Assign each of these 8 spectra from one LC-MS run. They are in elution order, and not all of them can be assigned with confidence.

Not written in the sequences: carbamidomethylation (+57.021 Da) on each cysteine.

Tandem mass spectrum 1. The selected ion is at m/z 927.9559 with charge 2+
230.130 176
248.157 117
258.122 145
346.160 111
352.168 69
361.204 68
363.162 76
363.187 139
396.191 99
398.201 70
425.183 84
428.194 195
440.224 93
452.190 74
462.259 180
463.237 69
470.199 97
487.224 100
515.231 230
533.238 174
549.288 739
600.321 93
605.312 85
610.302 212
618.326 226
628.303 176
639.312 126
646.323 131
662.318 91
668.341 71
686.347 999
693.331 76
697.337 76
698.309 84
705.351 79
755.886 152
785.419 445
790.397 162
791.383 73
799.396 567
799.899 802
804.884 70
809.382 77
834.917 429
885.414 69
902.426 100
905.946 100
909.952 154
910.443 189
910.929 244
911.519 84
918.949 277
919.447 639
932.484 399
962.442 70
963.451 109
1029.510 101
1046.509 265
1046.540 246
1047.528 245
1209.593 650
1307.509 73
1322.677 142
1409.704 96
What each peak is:
248.157 y2+ +TK
363.187 y3+ +D
462.259 y4+ +V
549.288 y5+ +S
686.347 y6+ +H
785.419 y7+ +V
932.484 y8+ +F
1046.540 y9+ +N
1209.593 y10+ +Y
1322.677 y11+ +I
1409.704 y12+ +S
705.351 y12++
755.886 y13++ +T
799.396 y14++ +S
834.917 y15++ +A
258.122 b2+ +WA
533.238 b5+ +STS
646.323 b6+ +I
809.382 b7+ +Y
697.337 b12++
346.160 y3-NH3+
668.341 y6-H2O+
1029.510 y9-NH3+
790.397 y14-H2O++
428.194 b4-H2O+
515.231 b5-H2O+
628.303 b6-H2O+
791.383 b7-H2O+
230.130 a2+
618.326 a6+
918.949 precursor-H2O++
919.447 precursor-NH3++
425.183 int(YNF)
799.899 y14++ iso1
Match: WASTSIYNFVHSVDTK
How sure: very strong
Modified residues: none; Calculated mass: 1853.8948 Da; Precursor error: +1.3 ppm; Bond coverage: 14 of 15; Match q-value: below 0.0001

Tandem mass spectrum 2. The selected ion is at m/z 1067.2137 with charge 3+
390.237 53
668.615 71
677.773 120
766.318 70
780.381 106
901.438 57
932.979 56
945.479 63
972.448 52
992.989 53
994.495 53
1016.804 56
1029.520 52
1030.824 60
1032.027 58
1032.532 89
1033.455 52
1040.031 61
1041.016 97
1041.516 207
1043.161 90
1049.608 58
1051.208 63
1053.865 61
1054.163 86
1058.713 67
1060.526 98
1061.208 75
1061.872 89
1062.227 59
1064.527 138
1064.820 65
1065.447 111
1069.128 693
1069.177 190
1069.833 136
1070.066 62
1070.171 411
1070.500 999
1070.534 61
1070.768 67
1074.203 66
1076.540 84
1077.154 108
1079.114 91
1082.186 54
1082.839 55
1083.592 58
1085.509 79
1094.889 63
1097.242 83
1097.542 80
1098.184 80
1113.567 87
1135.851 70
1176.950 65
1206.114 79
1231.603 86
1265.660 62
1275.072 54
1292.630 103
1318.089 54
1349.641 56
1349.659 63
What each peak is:
780.381 y14++
1041.016 y19++
1097.542 y20++ +I
390.237 b3+ +IYI
932.979 b17++
901.438 y8-NH3+
1061.208 precursor-H2O+++
1041.516 y19++ iso1
Match: IYILNSSQSIPSSHISHNVFGPSEGIPYR
How sure: weak

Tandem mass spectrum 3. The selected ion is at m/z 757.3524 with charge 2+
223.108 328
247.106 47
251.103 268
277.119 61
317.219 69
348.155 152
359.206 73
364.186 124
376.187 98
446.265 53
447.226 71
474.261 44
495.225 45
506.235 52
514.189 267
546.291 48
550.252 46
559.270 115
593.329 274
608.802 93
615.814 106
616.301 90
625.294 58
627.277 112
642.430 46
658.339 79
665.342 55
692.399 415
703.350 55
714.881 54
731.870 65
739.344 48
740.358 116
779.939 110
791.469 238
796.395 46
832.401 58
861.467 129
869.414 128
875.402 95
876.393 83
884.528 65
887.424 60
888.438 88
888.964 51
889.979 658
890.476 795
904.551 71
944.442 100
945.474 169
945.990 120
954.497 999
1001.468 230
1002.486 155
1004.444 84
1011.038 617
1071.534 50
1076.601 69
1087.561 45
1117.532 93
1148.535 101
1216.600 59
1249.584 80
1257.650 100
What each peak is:
514.189 y4+
740.358 y6+ +LI
944.442 y8+ +GF
1001.468 y9+ +G
1148.535 y10+ +F
1249.584 y11+ +T
625.294 y11++
627.277 b6+
887.424 b8+ +FL
247.106 b2-H2O+
348.155 b3-H2O+
495.225 b4-H2O+
869.414 b8-H2O+
Match: YTTFGGFLIHEDN
How sure: very strong
Modified residues: none; Calculated mass: 1512.6885 Da; Precursor error: +1.1 ppm; Bond coverage: 8 of 12; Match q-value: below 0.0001

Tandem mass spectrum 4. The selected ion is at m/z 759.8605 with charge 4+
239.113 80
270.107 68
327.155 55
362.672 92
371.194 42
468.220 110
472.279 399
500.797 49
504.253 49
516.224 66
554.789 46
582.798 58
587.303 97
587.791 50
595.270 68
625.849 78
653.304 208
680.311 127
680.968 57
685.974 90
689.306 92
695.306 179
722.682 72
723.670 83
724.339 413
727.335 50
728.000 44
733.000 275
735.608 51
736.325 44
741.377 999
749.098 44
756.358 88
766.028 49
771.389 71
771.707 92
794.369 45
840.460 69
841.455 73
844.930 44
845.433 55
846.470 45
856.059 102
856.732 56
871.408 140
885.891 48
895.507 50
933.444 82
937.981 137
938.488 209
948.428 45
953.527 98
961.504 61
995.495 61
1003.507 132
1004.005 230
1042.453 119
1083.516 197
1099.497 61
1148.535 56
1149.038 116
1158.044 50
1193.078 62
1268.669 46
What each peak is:
472.279 y4+
587.303 y5+ +D
741.377 y7+ +PG
371.194 y7++
953.527 y9+ +IV
771.389 y13++
844.930 y14++ +F
937.981 y16++ +SV
1003.507 y17++ +M
1083.516 y18++ +C
722.682 y18+++
771.707 y19+++ +F
933.444 y24+++
239.113 b2+ +TH
468.220 b4+ +TQ
653.304 b6+ +GQ
327.155 b6++
724.339 b7+ +A
362.672 b7++
871.408 b8+ +F
516.224 b9++ +C
1042.453 b17++
695.306 b17+++
733.000 b18+++ +I
1148.535 b19++ +V
766.028 b19+++
270.107 int(PGD)
595.270 int(PGDPLD)
845.433 y14++ iso1
938.488 y16++ iso1
1004.005 y17++ iso1
1149.038 b19++ iso1
Match: THTQGQAFCMSVFHHWQIVPGDPLDK
How sure: very strong
Modified residues: only the fixed ones; Calculated mass: 3035.4171 Da; Precursor error: -1.4 ppm; Bond coverage: 14 of 25; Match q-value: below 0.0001

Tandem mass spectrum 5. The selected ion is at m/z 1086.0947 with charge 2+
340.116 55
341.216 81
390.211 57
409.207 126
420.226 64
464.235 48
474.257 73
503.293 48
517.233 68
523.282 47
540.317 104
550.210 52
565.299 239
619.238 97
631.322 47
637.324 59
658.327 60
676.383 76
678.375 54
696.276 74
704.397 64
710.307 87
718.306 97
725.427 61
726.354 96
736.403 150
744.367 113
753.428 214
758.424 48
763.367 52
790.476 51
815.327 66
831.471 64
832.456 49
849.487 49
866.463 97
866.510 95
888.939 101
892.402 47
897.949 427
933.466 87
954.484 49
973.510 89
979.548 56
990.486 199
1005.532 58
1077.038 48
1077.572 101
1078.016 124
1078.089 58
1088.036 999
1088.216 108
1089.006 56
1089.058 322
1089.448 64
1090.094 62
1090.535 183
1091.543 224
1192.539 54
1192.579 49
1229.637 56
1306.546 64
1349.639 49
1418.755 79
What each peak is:
420.226 y3+ +CLK
763.367 y6+ +DDL
933.466 y8+ +GI
990.486 y9+ +G
1091.543 y10+ +T
1192.579 y11+ +T
1418.755 y13+ +IL
341.216 b3+ +LLN
540.317 b6+ +AGA
753.428 b8+ +NV
866.510 b9+ +I
631.322 y5-NH3+
523.282 b6-NH3+
637.324 b7-NH3+
736.403 b8-NH3+
849.487 b9-NH3+
725.427 a8+
1077.572 precursor-NH3++
Match: LLNAGANVILTTGGIDDLCLK
How sure: very strong
Modified residues: only the fixed ones; Calculated mass: 2170.1668 Da; Precursor error: +3.7 ppm; Bond coverage: 10 of 20; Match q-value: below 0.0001

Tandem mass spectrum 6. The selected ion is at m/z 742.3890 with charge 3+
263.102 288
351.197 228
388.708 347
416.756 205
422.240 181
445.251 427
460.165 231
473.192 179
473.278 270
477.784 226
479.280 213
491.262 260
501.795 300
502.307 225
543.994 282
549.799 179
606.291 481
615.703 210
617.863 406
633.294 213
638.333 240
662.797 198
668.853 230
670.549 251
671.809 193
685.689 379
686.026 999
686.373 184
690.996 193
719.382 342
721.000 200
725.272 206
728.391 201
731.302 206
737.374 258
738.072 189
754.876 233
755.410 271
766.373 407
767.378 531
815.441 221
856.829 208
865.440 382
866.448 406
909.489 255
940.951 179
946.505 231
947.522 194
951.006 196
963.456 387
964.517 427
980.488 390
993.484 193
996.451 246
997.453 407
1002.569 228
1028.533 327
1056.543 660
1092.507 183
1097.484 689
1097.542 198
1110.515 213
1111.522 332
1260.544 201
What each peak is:
491.262 y4+
606.291 y5+ +D
719.382 y6+ +I
963.456 y8+ +DE
1110.515 y9+ +F
668.853 y11++ +II
685.689 y18+++
1056.543 y19++ +G
388.708 b8++
445.251 b9++ +I
1002.569 b10+ +I
501.795 b10++
1092.507 y9-H2O+
951.006 b18-H2O++
473.192 int(DEID)
Match: LGPNSGLHIIIFDEIDAICK
How sure: strong
Modified residues: only the fixed ones; Calculated mass: 2224.1562 Da; Precursor error: -4.9 ppm; Bond coverage: 10 of 19; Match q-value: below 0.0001

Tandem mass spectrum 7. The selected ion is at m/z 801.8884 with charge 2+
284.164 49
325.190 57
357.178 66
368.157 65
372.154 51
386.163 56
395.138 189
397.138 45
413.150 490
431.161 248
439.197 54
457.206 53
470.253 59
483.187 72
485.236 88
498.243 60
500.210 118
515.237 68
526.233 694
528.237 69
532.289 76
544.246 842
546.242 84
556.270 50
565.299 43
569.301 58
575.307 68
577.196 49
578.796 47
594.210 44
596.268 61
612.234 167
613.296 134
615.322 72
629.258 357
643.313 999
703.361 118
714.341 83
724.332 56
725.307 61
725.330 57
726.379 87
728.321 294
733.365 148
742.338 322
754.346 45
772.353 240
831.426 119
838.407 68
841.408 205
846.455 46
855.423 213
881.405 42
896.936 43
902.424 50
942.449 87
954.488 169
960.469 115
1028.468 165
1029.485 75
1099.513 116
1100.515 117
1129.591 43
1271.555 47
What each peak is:
575.307 y6+
703.361 y7+ +Q
831.426 y8+ +Q
960.469 y9+ +E
431.161 b4+
544.246 b5+ +L
643.313 b6+ +V
772.353 b7+ +E
1028.468 b9+ +QQ
1099.513 b10+ +A
1271.555 b12+ +GD
942.449 y9-H2O+
413.150 b4-H2O+
526.233 b5-H2O+
754.346 b7-H2O+
615.322 a6+
357.178 int(VEQ)
372.154 int(QAGD)
457.206 int(EQQA)
485.236 int(VEQQ)
1100.515 b10+ iso1
Match: [-17.0265]-QMSTLVEQQAGDILS
How sure: very strong
Modified residues: cyclisation to pyroglutamate on the N-terminus; Calculated mass: 1601.7607 Da; Precursor error: +1.0 ppm; Bond coverage: 8 of 14; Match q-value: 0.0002

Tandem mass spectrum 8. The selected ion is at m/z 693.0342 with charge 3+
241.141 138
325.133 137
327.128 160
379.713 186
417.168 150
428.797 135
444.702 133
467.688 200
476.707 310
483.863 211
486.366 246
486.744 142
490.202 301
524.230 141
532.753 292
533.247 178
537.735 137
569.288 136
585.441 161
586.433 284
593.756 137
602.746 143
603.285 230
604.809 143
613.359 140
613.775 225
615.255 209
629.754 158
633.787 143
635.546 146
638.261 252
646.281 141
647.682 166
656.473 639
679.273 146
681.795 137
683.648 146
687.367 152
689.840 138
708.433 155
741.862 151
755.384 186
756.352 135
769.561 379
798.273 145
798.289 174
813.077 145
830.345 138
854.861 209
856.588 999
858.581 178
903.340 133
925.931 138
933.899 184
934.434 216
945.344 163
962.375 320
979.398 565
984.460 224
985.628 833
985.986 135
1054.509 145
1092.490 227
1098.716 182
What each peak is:
486.366 y4+
585.441 y5+ +V
656.473 y6+ +A
769.561 y7+ +L
856.588 y8+ +S
428.797 y8++
985.628 y9+ +E
1098.716 y10+ +I
979.398 b8+
490.202 b8++
1092.490 b9+ +I
962.375 b8-NH3+
537.735 b9-H2O++
602.746 b10-NH3++
687.367 precursor-NH3+++
Match: QKDGENCFIESLAVLLLK
How sure: strong
Modified residues: only the fixed ones; Calculated mass: 2076.0925 Da; Precursor error: -5.7 ppm; Bond coverage: 7 of 17; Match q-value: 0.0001

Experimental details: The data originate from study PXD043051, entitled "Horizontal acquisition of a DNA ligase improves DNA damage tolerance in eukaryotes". This sample is of Adineta vaga origin. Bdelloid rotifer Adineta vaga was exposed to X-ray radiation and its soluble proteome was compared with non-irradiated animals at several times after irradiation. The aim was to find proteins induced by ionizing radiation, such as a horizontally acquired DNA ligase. Conditions of this sample: material: whole animal soluble protein extract. Protease used: trypsin. The peptides were measured on timsTOF Pro.